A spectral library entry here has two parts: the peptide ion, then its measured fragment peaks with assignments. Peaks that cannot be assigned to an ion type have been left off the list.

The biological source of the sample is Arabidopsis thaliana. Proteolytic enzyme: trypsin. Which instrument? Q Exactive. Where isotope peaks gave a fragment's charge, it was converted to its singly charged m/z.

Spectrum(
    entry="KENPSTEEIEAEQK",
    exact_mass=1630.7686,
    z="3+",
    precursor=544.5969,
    ions={129.102: (10, "y1-H2O"), 257.159: (8, "y2-H2O"), 258.144: (14, "b2"), 269.633: (9, "b5-H2O++"), 275.170: (14, "y2"), 372.186: (19, "b3"), 386.202: (9, "y3-H2O"), 404.212: (8, "y3"), 475.249: (57, "y4"), 538.261: (10, "b5-H2O"), 556.272: (13, "b5"), 586.280: (18, "y5-H2O"), 604.291: (100, "y5"), 639.305: (17, "b6-H2O"), 657.316: (16, "b6"), 717.374: (65, "y6"), 768.347: (9, "b7-H2O"), 786.358: (29, "b7"), 846.416: (29, "y7"), 915.401: (61, "b8"), 1028.485: (12, "b9")}
)
Confidence in the match: secure

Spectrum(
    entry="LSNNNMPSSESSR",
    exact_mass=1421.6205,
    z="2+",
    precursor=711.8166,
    ions={173.128: (2, "a2"), 229.092: (2, "int(NN)"), 543.247: (4, "b5"), 611.753: (2, "y11++"), 652.286: (2, "y6"), 657.263: (2, "b6-NH3"), 674.285: (2, "b6"), 749.337: (100, "y7"), 880.378: (15, "y8"), 994.426: (5, "y9"), 1108.458: (3, "y10")}
)
Confidence in the match: secure

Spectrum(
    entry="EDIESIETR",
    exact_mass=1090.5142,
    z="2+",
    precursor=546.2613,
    ions={175.117: (13, "y1"), 201.122: (14, "int(SI)"), 217.080: (8, "a2"), 227.064: (13, "b2-H2O"), 245.076: (8, "b2"), 276.164: (42, "y2"), 405.205: (12, "y3"), 605.318: (90, "y5"), 716.350: (12, "y6-H2O"), 734.363: (100, "y6"), 847.445: (17, "y7")}
)
Confidence in the match: probable